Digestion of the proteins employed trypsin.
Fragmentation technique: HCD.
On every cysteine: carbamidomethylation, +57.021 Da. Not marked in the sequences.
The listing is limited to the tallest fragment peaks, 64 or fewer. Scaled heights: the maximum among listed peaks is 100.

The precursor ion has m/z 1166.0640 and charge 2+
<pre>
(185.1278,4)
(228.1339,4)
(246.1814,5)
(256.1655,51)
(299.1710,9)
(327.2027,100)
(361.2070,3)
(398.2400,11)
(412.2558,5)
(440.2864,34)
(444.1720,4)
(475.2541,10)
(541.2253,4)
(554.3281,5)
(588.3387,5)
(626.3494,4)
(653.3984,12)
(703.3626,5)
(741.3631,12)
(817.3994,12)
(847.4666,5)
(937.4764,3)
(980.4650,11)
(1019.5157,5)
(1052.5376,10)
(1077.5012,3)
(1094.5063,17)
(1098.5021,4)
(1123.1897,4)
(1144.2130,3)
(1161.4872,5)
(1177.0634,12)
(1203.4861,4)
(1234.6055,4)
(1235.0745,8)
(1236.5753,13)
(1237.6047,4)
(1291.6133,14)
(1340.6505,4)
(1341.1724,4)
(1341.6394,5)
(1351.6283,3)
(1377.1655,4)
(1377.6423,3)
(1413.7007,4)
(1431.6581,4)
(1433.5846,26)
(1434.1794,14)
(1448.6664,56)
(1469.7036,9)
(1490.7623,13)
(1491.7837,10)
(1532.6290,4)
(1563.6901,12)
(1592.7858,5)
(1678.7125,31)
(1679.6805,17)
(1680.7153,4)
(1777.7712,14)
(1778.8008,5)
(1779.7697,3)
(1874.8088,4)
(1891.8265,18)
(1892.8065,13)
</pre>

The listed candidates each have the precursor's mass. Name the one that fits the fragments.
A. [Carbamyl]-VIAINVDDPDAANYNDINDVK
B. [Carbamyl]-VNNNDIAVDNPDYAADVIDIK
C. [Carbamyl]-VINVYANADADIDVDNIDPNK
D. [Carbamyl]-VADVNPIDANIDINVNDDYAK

Which one? A, [Carbamyl]-VIAINVDDPDAANYNDINDVK. Matched b and y ions by option: 20 for A, 1 for B, 1 for C and 0 for D.

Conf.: 99%
Fragment ions: 246.1814 y2; 361.2070 y3; 475.2541 y4; 588.3387 y5; 703.3626 y6; 817.3994 y7; 980.4650 y8; 1094.5063 y9; 1236.5753 y11; 1448.6664 y13; 1563.6901 y14; 1678.7125 y15; 1777.7712 y16; 1891.8265 y17; 256.1655 b2; 327.2027 b3; 440.2864 b4; 554.3281 b5; 653.3984 b6; 1237.6047 b12; 1874.8088 y17-NH3; 185.1278 internal-IA; 228.1339 internal-IN; 299.1710 internal-AIN; 398.2400 internal-AINV; 412.2558 internal-IAIN; 444.1720 internal-NVDD